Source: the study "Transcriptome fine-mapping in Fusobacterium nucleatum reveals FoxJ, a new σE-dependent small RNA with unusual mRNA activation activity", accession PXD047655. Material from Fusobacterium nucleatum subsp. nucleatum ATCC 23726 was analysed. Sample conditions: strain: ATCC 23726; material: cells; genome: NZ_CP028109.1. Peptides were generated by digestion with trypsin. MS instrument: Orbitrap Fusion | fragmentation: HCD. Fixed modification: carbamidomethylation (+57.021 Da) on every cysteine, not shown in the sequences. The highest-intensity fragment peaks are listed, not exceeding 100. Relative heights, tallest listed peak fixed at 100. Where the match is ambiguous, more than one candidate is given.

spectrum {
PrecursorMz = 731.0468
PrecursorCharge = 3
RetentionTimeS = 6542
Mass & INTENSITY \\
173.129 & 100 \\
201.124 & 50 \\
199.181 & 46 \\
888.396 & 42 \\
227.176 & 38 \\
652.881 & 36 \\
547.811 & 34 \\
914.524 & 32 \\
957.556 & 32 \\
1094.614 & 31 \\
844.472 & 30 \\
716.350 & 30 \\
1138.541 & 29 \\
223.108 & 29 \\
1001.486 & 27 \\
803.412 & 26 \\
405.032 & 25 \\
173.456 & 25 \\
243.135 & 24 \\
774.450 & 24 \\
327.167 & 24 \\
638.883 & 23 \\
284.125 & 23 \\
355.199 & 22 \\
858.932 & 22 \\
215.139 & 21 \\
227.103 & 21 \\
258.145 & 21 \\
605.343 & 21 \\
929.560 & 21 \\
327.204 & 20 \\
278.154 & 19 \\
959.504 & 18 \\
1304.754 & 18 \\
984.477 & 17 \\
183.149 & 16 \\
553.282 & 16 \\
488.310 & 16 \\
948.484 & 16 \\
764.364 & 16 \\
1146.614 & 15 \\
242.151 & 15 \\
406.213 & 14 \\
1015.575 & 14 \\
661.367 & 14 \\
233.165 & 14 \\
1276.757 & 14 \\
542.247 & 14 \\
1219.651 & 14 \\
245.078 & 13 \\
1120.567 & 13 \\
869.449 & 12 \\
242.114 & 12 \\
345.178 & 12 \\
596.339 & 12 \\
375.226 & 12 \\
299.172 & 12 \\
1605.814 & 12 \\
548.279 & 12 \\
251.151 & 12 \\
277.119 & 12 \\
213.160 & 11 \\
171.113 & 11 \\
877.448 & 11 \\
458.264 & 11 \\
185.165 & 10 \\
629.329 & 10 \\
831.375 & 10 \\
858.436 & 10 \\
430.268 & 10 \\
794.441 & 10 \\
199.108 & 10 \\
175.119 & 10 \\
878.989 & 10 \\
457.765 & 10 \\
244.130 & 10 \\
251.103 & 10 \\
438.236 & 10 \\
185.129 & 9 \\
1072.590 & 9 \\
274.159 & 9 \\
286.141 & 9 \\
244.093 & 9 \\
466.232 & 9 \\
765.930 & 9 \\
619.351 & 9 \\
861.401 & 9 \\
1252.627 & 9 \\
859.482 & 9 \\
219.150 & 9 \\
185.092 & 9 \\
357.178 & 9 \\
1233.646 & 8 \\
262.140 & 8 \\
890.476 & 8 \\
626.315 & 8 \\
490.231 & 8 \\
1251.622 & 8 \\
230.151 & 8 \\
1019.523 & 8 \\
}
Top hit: SLSGIQPSGILHIGN[Deamidated]YFGAMK (99%)
Mods: deamidation on N15
Elemental formula: C99H155N25O29S
Precursor mass error: +1.9 ppm
Explained intensity: 35%
Bond coverage: 13 of 20
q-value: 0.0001
Species: Fusobacterium nucleatum
Measured neutral mass: 2190.119 Da
Labelled peaks: 278.154 y2 | 406.213 y4 | 553.282 y5 | 716.350 y6 | 831.375 y7 | 888.396 y8 | 1001.486 y9 | 1138.541 y10 | 1251.622 y11 | 626.315 y11 2+ | 1605.814 y15 | 803.412 y15 2+ | 201.124 b2 | 345.178 b4 | 458.264 b5 | 858.436 y16-H2O 2+ | 858.932 y16-NH3 2+ | 327.167 b4-H2O | 948.484 b19-H2O 2+ | 173.129 a2 | 430.268 a5 | 242.114 internal PSG | 258.145 internal LSG | 286.141 internal IGN[Deamidated] | 299.172 internal GIQ | 355.199 internal PSGI | 605.343 internal PSGILH | 1252.627 y11 13C